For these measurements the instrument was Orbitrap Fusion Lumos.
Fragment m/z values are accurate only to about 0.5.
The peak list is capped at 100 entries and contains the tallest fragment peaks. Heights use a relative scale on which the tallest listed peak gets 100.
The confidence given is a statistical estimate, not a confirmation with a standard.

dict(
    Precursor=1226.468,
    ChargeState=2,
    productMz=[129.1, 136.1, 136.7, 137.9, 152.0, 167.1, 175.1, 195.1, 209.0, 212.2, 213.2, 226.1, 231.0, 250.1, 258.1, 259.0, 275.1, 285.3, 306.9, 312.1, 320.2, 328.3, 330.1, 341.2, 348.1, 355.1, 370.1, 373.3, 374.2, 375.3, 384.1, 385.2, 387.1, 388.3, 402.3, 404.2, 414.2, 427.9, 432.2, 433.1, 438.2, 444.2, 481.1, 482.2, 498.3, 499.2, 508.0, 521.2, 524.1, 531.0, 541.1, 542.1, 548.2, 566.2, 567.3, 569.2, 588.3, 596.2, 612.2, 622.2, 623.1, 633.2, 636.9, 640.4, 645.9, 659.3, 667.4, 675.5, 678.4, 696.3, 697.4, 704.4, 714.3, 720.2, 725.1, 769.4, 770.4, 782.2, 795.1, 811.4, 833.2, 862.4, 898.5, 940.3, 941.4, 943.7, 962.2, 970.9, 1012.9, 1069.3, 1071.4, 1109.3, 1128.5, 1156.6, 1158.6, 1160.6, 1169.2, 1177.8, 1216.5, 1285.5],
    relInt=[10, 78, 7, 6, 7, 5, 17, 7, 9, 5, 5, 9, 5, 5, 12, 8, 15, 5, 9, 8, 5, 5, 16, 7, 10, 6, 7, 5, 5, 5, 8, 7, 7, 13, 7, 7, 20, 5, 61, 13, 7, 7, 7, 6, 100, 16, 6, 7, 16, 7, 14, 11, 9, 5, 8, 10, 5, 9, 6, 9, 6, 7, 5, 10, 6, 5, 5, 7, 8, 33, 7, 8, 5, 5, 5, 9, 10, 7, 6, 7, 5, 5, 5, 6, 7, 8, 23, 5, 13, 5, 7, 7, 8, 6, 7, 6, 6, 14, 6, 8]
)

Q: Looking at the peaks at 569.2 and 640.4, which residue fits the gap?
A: Taking the difference yields 71.2, in agreement with alanine (A), residue mass 71.0.

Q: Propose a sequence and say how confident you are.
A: FFHHAEEEEEEEDES(+79.97)PPER
Probability: 99%

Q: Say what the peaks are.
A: y1 175.1, y4 498.3, b3 432.2, b4 569.2, b5 640.4, b6 769.4, b9 1156.6, b10 1285.5, y3-NH3 384.1, y5-H3PO4 567.3, y6-H3PO4 696.3, y7-H3PO4 811.4, y8-H3PO4 940.3, y9-H3PO4 1069.3, y11-H2O 2+ 704.4, y16-H3PO4 2+ 962.2, b3-H2O 414.2, b5-H2O 622.2, a3 404.2, a4 541.1, a5 612.2, a9 1128.5, prec-H3PO4 2+ 1177.8, b3 iso1 433.1, y4 iso1 499.2, y6-H3PO4 iso1 697.4

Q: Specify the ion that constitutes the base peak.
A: Identity of m/z 498.3: y4 - the last 4 residues (PPER), charge 1+.